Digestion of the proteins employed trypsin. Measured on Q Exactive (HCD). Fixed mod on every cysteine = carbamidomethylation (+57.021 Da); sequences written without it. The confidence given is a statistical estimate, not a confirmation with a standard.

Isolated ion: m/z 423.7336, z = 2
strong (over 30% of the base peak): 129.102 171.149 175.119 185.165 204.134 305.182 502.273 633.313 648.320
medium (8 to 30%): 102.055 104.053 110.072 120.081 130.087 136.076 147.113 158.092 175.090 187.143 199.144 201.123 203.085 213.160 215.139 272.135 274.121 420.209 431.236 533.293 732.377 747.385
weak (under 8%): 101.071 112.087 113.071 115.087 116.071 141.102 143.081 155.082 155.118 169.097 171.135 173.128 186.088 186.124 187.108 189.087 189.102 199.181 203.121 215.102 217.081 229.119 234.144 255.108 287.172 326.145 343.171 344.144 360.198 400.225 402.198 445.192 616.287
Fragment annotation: 171.149 a2, 129.102 y1-H2O, 648.320 y6, 305.182 y3, 204.134 y2, 147.113 y1, 130.087 y1-NH3, 420.209 y4, 199.144 b2, 533.293 y5, 747.385 y7, 344.144 int DLD, 186.124 y2-H2O, 402.198 y4-H2O, 445.192 int DLDT, 187.108 y2-NH3, 287.172 y3-H2O
Suggested sequence: VVDLDTGK (almost certain)
PTMs: none
Molecular formula: C36H63N9O14
Calculated monoisotopic mass: 845.4494 Da
Explained intensity: 38%
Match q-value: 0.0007
Precursor neutral mass: 845.453 Da
Order not shown by the fragments: none